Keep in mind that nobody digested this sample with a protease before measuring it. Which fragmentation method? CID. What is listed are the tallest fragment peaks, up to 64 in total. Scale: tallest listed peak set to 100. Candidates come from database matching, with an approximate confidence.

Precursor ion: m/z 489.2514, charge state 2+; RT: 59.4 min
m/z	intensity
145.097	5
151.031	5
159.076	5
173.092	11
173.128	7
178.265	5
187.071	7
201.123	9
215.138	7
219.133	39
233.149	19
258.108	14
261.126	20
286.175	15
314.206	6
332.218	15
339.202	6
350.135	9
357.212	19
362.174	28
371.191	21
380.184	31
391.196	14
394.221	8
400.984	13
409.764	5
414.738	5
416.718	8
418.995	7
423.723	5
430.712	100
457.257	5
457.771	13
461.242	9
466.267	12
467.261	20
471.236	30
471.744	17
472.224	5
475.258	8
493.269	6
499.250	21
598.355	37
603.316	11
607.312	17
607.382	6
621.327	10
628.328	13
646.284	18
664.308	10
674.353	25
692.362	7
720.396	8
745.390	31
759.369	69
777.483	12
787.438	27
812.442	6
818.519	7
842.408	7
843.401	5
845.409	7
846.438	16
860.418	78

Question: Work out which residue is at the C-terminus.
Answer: V (valine).

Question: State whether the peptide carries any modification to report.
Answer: Yep: oxidation on M6.

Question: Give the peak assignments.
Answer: 219.133: y2 +TV | 332.218: y3 +I | 607.312: y5 +QM[+15.9949] | 720.396: y6 +L | 187.071: b2 +DA | 258.108: b3 +A | 371.191: b4 +L | 499.250: b5 +Q | 646.284: b6 +M[+15.9949] | 759.369: b7 +I | 860.418: b8 +T | 201.123: y2-H2O | 314.206: y3-H2O | 461.242: y4-H2O | 842.408: b8-H2O | 159.076: a2 | 362.174: internal M[+15.9949]IT

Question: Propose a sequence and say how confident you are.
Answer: DAALQM[+15.9949]ITV
How sure: almost certain, 99%
Probable second peptide in the scan: TALAQIM[+15.9949]TI [z=2] - 173.092: b2 | 233.149: y2 | 286.175: b3 | 357.212: b4 | 380.184: y3 | 493.269: y4 | 598.355: b6 | 621.327: y5 | 692.362: y6 | 745.390: b7 | 846.438: b8